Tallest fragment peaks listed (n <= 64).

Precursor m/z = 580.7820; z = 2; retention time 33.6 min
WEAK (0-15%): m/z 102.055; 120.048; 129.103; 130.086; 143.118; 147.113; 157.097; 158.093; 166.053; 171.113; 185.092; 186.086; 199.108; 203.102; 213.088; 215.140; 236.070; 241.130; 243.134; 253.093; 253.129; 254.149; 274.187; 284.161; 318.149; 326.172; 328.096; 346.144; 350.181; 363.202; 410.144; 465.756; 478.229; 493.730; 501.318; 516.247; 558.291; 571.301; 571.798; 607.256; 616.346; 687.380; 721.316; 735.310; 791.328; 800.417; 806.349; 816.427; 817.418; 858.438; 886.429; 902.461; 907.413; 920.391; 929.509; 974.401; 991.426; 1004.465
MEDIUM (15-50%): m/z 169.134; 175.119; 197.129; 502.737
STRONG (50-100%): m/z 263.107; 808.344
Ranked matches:
  GVPVSNEDSTR (99%)
Mods: none
Error: +2.2 ppm
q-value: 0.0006
Protein match: AHA1, activator of heat shock 90kDa 2 (AHSA2, E1BSW0)
Position in protein: 303-313
Taxon: Gallus gallus
Order taken from the database: G1-V2, N6-E7, S9-T10
Fragment annotation: 808.34: y7 | 502.74: y9(2+) | 175.12: y1 | 907.41: y8 | 1004.47: y9 | 129.10: a2 | 721.32: y6 | 363.20: y3 | 493.73: y9-H2O(2+) | 102.06: imm E | 157.10: b2 | 254.15: b3 | 478.23: y4 | 791.33: y7-NH3 | 284.16: PVS internal | 158.09: y1-NH3
Another precursor seems to contribute: AVANAQGEMDR (2+), giving 171.11: b2 | 735.31: y6 | 806.35: y7 | 920.39: y8 | 991.43: y9

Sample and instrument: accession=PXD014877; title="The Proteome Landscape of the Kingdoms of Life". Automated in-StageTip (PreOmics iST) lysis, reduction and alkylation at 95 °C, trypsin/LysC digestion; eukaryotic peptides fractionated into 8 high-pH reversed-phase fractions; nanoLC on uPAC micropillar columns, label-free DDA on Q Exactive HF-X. Experimental condition: organism: Gallus gallus; fraction: high-pH fraction 7. Digestion of the proteins employed trypsin. The peptide ions were fragmented by HCD.